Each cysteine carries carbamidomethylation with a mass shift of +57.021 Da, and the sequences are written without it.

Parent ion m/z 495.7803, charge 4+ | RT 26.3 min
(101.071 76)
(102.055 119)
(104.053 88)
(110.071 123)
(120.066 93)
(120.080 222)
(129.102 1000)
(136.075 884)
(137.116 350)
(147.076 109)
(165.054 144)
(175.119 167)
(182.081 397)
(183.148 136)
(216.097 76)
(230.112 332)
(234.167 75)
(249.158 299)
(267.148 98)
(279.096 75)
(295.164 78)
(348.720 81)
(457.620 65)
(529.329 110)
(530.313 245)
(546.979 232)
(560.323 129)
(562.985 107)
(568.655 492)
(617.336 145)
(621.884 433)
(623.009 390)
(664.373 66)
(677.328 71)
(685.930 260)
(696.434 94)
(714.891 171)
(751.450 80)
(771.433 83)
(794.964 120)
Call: LYDSMKGKGTRDKVLIR - very high
Modifications: none
Elemental formula: C86H150N26O25S
Error: -3.3 ppm
Explained intensity: 45%
Observed mass: 1979.092 Da
Fragment annotation:
175.12  y1 +R
529.33  y9(2+)
621.88  y11(2+) +GK
685.93  y12(2+) +K
457.62  y12(3+)
751.45  y13(2+) +M
794.96  y14(2+) +S
530.31  y14(3+)
568.66  y15(3+) +D
623.01  y16(3+) +Y
249.16  a2
279.10  internal YD
104.05  immonium M
136.08  immonium Y

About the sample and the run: The sample originates from Homo sapiens. Recorded for this sample: material: cell lysate; method: SILAC, Q Exactive; silac pair: MCF-10A vs MCF-7. Cleaved with trypsin. Peptides were fragmented with HCD.